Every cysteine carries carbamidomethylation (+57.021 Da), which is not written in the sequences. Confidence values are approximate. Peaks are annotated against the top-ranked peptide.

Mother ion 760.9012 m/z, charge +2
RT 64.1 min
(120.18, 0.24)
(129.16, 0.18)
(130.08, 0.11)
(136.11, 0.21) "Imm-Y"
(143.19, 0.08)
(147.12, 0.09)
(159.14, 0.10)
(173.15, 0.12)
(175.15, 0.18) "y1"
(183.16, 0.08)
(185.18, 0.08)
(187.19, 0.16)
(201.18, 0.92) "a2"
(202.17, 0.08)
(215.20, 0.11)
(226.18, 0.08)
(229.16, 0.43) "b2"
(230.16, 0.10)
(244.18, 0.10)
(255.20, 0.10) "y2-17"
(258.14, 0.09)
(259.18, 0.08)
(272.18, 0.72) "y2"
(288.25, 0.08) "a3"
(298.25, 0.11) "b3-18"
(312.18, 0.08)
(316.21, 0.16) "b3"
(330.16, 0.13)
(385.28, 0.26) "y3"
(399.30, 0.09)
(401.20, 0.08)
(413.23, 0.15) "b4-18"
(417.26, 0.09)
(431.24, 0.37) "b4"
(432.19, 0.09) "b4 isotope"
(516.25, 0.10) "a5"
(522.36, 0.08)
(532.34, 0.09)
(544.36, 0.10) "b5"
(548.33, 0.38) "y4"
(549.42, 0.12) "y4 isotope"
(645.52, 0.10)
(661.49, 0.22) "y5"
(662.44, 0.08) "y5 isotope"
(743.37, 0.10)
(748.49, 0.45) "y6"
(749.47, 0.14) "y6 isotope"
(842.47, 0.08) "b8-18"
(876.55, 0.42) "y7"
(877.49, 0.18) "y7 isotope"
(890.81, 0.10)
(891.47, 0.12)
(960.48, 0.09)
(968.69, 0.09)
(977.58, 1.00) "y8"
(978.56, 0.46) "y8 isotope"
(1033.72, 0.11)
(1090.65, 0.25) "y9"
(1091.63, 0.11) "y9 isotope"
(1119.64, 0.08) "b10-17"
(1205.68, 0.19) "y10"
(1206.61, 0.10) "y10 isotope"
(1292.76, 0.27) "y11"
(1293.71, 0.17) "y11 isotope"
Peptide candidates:
1. DISDITQSIYIPR (99%)
Modified residues: none
Elemental formula: C67H109N17O23
Share of listed intensity explained: 73%
Measured neutral mass: 1519.788 Da

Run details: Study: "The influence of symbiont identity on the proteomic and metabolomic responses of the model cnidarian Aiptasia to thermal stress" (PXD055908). The material is from Exaiptasia diaphana. Sample conditions: material: host tissue fraction (symbionts removed). The proteins underwent trypsin digestion. Recorded with HCD fragmentation (instrument: Orbitrap Fusion Lumos). The fragment scans are low resolution (about ±0.5 m/z).